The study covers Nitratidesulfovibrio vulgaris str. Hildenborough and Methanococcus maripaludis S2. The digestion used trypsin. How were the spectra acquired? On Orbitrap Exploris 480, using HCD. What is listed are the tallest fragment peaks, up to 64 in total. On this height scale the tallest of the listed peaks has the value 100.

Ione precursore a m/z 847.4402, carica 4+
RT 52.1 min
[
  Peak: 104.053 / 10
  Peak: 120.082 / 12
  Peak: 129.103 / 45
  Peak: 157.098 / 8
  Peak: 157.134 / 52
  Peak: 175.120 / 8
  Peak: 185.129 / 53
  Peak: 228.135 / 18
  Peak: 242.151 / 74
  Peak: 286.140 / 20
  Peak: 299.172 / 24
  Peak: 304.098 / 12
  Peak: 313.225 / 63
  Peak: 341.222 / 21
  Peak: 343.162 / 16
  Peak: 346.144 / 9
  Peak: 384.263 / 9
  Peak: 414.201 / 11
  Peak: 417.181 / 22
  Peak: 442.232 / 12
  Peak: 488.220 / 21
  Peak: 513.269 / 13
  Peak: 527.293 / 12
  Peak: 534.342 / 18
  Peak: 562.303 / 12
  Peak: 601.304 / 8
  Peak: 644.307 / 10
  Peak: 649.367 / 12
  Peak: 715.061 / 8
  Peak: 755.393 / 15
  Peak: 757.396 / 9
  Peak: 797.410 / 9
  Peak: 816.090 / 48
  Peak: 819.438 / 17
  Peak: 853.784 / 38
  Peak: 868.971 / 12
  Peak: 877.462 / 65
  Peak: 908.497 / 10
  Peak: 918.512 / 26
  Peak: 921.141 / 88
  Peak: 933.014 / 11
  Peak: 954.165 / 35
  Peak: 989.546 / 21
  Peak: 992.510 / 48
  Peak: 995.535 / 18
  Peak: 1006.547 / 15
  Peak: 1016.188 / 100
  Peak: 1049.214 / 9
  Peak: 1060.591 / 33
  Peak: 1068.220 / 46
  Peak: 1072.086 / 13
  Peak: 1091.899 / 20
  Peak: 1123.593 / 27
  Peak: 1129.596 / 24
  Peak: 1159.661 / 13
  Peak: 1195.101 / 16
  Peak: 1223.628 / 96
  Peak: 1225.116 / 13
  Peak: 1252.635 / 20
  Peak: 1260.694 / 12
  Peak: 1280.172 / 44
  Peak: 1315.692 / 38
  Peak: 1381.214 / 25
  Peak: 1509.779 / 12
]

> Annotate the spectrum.
y1 +R = 175.120 | y4 +LVF = 534.342 | y5 +D = 649.367 | y7 +MK = 908.497 | y8 +S = 995.535 | y10 +GA = 1123.593 | y10++ = 562.303 | y11 +E = 1252.635 | y14 +SAV = 1509.779 | y14++ = 755.393 | y15++ +K = 819.438 | y16++ +V = 868.971 | y17++ +K = 933.014 | y18++ +F = 1006.547 | y19++ +M = 1072.086 | y19+++ = 715.061 | y21++ +MD = 1195.101 | y22++ +G = 1223.628 | y22+++ = 816.090 | y23++ +L = 1280.172 | y23+++ = 853.784 | y24++ +A = 1315.692 | y24+++ = 877.462 | y25++ +M = 1381.214 | y25+++ = 921.141 | y26+++ +V = 954.165 | y27+++ +D = 992.510 | y28+++ +A = 1016.188 | y29+++ +V = 1049.214 | y30+++ +G = 1068.220 | y31+++ +A = 1091.899 | b2 +IA = 185.129 | b3 +G = 242.151 | b4 +V = 341.222 | b6 +AD = 527.293 | b8 +VM = 757.396 | b12 = 1129.596 | a2 = 157.134 | a4 = 313.225 | GV-CO internal = 129.103 | GV internal = 157.098 | AGV internal = 228.135 | VAD internal = 286.140 | AGVA internal = 299.172 | GVAD internal = 343.162 | DVM internal = 346.144 | ADVM internal = 417.181 | immonium M = 104.053 | immonium F = 120.082

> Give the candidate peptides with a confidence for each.
IAGVADVMALGMDMFKVKSAVEGASMKDLVFR 0.99
Further peaks fit a co-eluting peptide: DMGMTVAAGMAIQVTAK (2+, m/z 847.92): b3 = 304.098 | y9 = 918.512 | y10 = 989.546 | y11 = 1060.591 | y12 = 1159.661